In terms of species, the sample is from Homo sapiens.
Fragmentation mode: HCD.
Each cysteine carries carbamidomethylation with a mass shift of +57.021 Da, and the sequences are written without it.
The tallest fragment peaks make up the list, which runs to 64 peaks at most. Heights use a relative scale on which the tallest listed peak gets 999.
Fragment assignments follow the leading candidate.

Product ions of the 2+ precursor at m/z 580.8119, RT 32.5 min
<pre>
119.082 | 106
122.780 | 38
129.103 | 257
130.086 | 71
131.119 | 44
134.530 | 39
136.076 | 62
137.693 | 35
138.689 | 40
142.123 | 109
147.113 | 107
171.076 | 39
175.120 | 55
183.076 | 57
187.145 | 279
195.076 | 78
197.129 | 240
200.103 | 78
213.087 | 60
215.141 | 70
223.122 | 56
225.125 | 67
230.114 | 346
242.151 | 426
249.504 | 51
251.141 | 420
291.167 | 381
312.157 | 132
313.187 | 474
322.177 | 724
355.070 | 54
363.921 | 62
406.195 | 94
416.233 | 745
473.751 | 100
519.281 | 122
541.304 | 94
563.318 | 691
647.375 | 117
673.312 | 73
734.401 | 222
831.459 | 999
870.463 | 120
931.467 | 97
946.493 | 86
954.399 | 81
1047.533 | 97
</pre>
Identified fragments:
y1-H2O 129.103
y1-NH3 130.086
y1 147.113
a2 187.145
b2-H2O 197.129
DP internal 213.087
b2 215.141
y5-H2O^2+ 251.141
y3 291.167
b3-H2O 312.157
PSK internal 313.187
y4 406.195
y8^2+ 416.233
y9^2+ 473.751
y5 519.281
PSKLD internal 541.304
y6 647.375
y7 734.401
y8 831.459
b8 870.463
y9 946.493
y10 1047.533
Plausible peptides:
#1 LTDPSKLDSGK (confidence 99%)
PTMs: none | Matched intensity: 60%